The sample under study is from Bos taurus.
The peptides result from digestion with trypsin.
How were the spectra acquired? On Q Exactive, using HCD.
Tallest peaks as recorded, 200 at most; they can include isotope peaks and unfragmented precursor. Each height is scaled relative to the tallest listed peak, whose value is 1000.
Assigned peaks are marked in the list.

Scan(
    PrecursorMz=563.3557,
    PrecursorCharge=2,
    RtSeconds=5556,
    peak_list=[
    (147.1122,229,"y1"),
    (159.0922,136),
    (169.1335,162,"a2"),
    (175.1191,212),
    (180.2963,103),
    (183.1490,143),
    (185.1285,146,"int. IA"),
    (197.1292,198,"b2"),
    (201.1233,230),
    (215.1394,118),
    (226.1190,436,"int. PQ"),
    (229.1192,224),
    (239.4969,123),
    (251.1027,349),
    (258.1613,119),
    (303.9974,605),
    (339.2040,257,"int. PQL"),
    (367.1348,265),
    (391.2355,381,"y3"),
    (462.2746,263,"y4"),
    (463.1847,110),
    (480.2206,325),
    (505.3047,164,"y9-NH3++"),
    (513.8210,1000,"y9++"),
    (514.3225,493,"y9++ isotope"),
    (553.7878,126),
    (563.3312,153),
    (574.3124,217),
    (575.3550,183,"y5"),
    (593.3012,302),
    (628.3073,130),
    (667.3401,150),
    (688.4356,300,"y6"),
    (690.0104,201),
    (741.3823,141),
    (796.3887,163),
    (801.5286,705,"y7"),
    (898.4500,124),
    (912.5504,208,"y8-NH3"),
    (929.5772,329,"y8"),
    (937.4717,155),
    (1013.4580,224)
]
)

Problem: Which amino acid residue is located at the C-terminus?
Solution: K, lysine.

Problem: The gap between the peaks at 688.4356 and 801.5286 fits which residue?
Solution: The residue matching the gap of 113.0930 is leucine or isoleucine (L/I), residue mass 113.0841.

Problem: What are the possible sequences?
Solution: VPQLLIAPFK, very strong

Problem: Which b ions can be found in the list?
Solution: b2.